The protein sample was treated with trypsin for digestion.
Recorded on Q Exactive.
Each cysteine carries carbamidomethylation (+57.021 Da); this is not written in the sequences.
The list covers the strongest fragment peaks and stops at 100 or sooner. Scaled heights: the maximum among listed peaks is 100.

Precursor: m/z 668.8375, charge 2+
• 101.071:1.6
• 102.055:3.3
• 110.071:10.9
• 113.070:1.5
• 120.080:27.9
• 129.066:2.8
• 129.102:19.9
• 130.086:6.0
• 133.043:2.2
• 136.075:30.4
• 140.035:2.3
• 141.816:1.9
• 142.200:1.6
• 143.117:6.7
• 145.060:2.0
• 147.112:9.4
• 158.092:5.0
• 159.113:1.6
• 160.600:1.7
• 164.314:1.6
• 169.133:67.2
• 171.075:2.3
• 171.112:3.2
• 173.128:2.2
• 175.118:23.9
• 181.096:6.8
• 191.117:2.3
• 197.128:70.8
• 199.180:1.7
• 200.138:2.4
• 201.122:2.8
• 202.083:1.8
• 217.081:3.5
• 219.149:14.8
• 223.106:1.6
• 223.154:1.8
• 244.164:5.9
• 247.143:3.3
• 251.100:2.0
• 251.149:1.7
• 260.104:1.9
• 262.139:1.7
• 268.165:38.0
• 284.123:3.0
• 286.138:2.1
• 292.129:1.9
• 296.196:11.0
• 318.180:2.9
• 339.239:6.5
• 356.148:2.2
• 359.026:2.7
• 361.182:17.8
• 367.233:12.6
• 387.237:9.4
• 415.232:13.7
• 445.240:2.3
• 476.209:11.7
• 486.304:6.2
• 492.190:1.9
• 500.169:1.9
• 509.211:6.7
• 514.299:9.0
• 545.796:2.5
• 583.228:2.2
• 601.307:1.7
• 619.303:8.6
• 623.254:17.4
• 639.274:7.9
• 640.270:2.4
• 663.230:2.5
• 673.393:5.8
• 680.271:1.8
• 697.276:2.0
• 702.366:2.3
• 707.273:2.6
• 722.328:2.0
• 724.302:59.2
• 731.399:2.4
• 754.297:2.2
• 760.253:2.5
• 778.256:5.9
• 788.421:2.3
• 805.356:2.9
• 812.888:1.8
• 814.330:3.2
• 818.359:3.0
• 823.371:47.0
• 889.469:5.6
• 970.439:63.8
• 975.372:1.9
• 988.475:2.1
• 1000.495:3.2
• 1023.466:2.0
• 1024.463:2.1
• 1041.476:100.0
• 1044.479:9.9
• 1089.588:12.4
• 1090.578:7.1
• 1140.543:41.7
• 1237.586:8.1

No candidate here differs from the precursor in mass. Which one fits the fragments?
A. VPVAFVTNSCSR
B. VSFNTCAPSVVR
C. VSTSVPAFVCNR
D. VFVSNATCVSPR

It is A, VPVAFVTNSCSR. Match counts for b and y ions: 14 for A, 6 for B, 3 for C and 4 for D.

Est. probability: 99%
Labelled peaks:
1041.476: y9
197.128: b2
169.133: a2
970.439: y8
724.302: y6
823.371: y7
1140.543: y10
268.165: PVA internal
120.080: immonium F
175.118: y1
623.254: y5
219.149: FV-CO internal
415.232: PVAF internal
367.233: b4
296.196: b3
514.299: b5
619.303: y11++
1237.586: y11
509.211: y4
143.117: VA-CO internal
339.239: a4
486.304: a5
158.092: y1-NH3
247.143: FV internal
171.112: VA internal
805.356: y7-H2O
318.180: VAF internal
201.122: VT internal
707.273: y6-NH3
133.043: immonium C(cam)
173.128: VT-CO internal
1024.463: y9-H2O M+1
1023.466: y9-H2O
492.190: y4-NH3
202.083: NS internal